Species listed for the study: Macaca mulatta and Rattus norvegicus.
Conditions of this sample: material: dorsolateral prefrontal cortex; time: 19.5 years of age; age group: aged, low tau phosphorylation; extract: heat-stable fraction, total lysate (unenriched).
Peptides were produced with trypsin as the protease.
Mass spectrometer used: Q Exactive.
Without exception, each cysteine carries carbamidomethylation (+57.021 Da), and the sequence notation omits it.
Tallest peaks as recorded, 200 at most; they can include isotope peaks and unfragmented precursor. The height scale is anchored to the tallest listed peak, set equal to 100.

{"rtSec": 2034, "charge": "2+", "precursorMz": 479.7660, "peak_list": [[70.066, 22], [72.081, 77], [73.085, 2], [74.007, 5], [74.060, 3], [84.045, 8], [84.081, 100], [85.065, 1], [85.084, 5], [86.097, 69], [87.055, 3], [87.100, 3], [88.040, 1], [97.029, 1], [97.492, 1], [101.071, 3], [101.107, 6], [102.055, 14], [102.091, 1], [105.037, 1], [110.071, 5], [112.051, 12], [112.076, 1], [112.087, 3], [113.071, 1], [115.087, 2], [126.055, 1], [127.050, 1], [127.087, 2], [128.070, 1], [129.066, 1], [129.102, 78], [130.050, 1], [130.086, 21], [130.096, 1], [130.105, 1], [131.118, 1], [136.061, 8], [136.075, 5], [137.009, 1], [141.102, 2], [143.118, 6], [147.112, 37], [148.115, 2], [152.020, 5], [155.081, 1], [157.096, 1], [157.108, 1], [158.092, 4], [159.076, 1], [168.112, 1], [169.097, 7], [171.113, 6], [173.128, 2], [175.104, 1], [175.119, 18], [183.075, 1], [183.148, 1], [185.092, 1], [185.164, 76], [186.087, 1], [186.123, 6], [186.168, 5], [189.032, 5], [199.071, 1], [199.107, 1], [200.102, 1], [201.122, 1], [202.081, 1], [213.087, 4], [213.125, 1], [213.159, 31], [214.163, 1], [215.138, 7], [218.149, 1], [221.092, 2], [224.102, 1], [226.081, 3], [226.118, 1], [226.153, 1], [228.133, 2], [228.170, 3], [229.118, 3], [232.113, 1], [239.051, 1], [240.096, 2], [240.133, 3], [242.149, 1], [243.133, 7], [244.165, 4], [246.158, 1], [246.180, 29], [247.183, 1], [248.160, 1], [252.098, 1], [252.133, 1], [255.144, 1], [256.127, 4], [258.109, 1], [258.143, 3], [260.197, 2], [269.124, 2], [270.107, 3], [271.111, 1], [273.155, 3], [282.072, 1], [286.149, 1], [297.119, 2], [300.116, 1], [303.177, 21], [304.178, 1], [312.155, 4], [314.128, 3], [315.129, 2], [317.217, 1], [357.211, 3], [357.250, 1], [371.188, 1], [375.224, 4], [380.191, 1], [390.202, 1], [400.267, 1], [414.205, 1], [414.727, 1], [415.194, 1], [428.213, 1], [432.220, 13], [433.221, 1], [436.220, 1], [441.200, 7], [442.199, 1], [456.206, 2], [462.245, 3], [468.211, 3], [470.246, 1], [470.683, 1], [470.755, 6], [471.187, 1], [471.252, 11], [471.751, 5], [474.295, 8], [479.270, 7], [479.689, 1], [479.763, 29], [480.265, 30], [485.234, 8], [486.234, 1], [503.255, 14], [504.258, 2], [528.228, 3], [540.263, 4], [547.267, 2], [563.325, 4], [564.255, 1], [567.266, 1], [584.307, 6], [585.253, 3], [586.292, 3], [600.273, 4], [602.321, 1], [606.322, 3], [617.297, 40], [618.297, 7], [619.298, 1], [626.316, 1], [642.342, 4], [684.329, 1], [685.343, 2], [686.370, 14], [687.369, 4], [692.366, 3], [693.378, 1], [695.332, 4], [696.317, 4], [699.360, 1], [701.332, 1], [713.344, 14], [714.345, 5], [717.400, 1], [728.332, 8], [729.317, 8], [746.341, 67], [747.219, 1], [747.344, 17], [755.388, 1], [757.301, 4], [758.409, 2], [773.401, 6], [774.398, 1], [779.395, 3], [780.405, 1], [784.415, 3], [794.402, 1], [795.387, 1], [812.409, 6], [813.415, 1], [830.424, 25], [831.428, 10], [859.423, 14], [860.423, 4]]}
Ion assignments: immonium P at 70.066, immonium V at 72.081, immonium V+i at 73.085, immonium E-H2O at 84.045, immonium K-NH3 at 84.081, immonium K-NH3+i at 85.084, immonium D at 88.040, a1 at 101.107, immonium E at 102.055, y1-H2O at 129.102, y1-NH3 at 130.086, y1 at 147.112, y1+i at 148.115, b2-H2O at 168.112, b2-NH3 at 169.097, b2 at 186.123, y2-H2O at 228.170, y2 at 246.180, y2+i at 247.183, b3-H2O at 255.144, b3-NH3 at 256.127, b3 at 273.155, internal SPD at 300.116, internal PDV at 312.155, y3-H2O at 357.211, y3 at 375.224, internal PDVE at 441.200, b5-NH3 at 468.211, precursor-H2O²⁺ at 470.755, precursor-NH3²⁺ at 471.252, precursor-NH3²⁺+i at 471.751, y4 at 474.295, precursor²⁺ at 479.763, precursor²⁺+i at 480.265, b5 at 485.234, b5+i at 486.234, internal PDVEV at 540.263, b6 at 584.307, y6 at 686.370, y6+i at 687.369, b7-H2O at 695.332, b7-NH3 at 696.317, b7 at 713.344, b7+i at 714.345, y7-H2O at 755.388, y7 at 773.401, y7+i at 774.398, a8 at 784.415, b8-H2O at 794.402, b8-NH3 at 795.387, b8 at 812.409, b8+i at 813.415, y8 at 830.424, y8+i at 831.428
Peptide call: KGSPDVEVK [99%]
Molecular formula: C41H71N11O15; Intensity explained: 49%; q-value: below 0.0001; Source protein: Signal regulatory protein alpha (SIRPA, A0A5F7ZDV7); Organism: Macaca mulatta; Neutral mass: 957.517 Da; Order taken from the database: P4-D5
Likely co-fragmented peptide: VLENAEGAR (2+, m/z 479.75): y1 at 175.119, b2 at 213.159, y2 at 246.158, y3 at 303.177, y4 at 432.220, y5 at 503.255, y6 at 617.297, y7 at 746.341, y8 at 859.423